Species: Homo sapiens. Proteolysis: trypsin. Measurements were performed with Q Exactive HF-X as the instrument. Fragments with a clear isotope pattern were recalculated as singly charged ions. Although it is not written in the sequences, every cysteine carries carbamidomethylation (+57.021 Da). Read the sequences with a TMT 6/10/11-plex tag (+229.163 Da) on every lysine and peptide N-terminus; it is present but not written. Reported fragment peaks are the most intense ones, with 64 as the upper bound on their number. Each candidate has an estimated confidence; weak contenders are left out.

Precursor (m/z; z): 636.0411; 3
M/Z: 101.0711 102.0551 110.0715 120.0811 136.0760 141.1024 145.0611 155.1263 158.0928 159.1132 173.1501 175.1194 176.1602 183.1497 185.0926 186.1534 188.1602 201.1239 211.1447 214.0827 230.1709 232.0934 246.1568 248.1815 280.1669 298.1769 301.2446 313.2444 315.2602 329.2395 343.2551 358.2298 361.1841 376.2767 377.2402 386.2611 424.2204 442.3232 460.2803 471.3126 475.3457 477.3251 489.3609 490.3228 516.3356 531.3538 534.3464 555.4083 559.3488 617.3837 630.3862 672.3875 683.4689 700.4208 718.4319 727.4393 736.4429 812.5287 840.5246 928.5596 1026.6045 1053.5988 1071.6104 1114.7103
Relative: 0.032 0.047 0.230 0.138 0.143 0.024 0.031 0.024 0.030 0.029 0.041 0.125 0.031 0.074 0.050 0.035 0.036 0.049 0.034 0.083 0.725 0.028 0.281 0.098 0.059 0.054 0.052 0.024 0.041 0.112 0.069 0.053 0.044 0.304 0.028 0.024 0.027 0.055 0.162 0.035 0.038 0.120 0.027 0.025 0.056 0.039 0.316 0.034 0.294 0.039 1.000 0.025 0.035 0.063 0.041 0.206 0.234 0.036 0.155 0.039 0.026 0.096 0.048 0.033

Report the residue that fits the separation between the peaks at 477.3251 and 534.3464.
The spacing comes out at 57.0213. That corresponds to glycine (G), residue mass 57.0215.

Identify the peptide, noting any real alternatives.
  VMVAPISGSVTTGTK | firm, 99%

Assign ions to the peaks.
int SG: 145.0611
int PI-CO: 183.1497
int IS: 201.1239
int PI: 211.1447
int SGS-H2O: 214.0827
whole tag: 230.1709
int SGS: 232.0934
int PIS-H2O: 280.1669
int PIS: 298.1769
a1: 301.2446
b1: 329.2395
y1: 376.2767
b2: 460.2803
y2: 477.3251
y3-H2O: 516.3356
a3: 531.3538
y3: 534.3464
b3: 559.3488
y4-H2O: 617.3837
b4: 630.3862
y5-H2O: 718.4319
b5: 727.4393
y5: 736.4429
a6: 812.5287
b6: 840.5246
b9-H2O: 1053.5988
b9: 1071.6104

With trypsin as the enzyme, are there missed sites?
None were missed.

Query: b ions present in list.
b1, b2, b3, b4, b5, b6 and b9.

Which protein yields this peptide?
Nucleosome-remodeling factor subunit BPTF (BPTF, Q12830), residues 2075 to 2089.

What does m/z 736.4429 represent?
For m/z 736.4429, the assignment is y5: the last 5 residues (TTGTK), charge 1+.